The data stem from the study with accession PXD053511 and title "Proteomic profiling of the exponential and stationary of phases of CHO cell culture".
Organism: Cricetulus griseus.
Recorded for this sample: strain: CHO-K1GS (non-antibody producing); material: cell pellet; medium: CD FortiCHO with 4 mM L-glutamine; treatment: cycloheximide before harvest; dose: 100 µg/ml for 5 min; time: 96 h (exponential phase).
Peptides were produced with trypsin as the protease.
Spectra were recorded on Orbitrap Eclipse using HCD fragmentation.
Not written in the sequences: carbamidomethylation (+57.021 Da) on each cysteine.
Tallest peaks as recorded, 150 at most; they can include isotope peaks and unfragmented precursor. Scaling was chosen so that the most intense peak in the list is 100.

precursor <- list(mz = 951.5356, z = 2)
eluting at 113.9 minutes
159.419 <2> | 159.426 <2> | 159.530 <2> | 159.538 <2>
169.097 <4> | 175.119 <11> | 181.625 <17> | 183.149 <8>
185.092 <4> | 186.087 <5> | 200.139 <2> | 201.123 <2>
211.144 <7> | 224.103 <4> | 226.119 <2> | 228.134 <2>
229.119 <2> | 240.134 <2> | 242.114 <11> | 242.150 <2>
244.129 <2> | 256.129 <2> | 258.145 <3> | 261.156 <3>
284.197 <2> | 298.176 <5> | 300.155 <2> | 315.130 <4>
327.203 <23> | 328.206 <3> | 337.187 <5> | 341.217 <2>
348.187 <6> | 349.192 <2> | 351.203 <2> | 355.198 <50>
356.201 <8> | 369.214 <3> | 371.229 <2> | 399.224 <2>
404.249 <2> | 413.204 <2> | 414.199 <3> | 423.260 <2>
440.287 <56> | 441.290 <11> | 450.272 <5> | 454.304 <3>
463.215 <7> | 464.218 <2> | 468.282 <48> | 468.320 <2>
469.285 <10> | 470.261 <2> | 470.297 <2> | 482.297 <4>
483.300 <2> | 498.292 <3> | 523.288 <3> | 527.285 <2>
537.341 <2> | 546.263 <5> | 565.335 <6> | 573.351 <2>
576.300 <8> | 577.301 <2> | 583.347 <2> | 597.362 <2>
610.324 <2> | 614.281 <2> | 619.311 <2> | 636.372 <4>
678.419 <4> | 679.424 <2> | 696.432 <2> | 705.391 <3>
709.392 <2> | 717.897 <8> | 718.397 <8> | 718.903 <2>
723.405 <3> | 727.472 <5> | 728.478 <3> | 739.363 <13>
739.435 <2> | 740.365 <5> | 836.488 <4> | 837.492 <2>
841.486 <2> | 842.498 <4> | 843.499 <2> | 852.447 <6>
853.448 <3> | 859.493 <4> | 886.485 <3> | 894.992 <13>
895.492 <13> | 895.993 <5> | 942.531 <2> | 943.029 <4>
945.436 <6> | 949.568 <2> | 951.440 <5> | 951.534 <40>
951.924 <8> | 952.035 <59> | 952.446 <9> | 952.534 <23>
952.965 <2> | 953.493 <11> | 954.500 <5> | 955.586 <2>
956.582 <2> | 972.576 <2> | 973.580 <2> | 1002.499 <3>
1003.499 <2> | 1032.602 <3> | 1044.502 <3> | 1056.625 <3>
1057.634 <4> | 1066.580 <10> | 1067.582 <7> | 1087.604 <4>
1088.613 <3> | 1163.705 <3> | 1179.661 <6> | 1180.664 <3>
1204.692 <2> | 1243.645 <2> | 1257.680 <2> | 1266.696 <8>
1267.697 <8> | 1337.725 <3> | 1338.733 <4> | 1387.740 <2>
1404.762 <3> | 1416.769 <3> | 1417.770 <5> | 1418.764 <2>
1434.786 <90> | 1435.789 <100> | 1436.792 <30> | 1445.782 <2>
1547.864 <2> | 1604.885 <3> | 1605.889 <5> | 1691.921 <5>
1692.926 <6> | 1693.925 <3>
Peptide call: LPSGLPASLLTLYLDSNK (confident)
Calculated monoisotopic mass: 1901.0510 Da
Mass error: +3.0 ppm
Matched intensity: 80%
Cleavages seen: 16 of 17
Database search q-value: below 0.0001
Precursor neutral mass: 1901.057 Da
Annotation:
ion	m/z
int PA	169.097
a2	183.149
int PS	185.092
int SL	201.123
b2	211.144
int PSG-H2O	224.103
int LD	229.119
int SGL-H2O	240.134
int PSG	242.114
y2-NH3	244.129
int PAS	256.129
int SGL	258.145
y2	261.156
b3	298.176
a4	327.203
a4+i	328.206
b4-H2O	337.187
y3	348.187
y3+i	349.192
b4	355.198
b4+i	356.201
int LPAS	369.214
a5	440.287
a5+i	441.290
b5-H2O	450.272
y4	463.215
y4+i	464.218
b5	468.282
b5+i	469.285
int PASLL	482.297
int PASLL+i	483.300
int PSGLPA	523.288
a6	537.341
b6	565.335
y5	576.300
y5+i	577.301
int PASLLT	583.347
b7	636.372
b8-H2O	705.391
y13^2	717.897
y13^2+i	718.397
y13^2+2i	718.903
b8	723.405
y6	739.363
y6+i	740.365
b9	836.488
b9+i	837.492
y7	852.447
y7+i	853.448
y17-NH3^2	886.485
y17^2	894.992
y17^2+i	895.492
y17^2+2i	895.993
precursor-H2O^2	942.531
b10	949.568
precursor^2	951.534
precursor^2+i	952.035
precursor^2+2i	952.534
y8	953.493
y8+i	954.500
b11-H2O	1032.602
y9	1066.580
y9+i	1067.582
b12	1163.705
y10	1179.661
y10+i	1180.664
y11	1266.696
y11+i	1267.697
y12	1337.725
y12+i	1338.733
y13-H2O	1416.769
y13-NH3	1417.770
y13-NH3+i	1418.764
y13	1434.786
y13+i	1435.789
y13+2i	1436.792
y14	1547.864
y15	1604.885
y15+i	1605.889
y16	1691.921
y16+i	1692.926
y16+2i	1693.925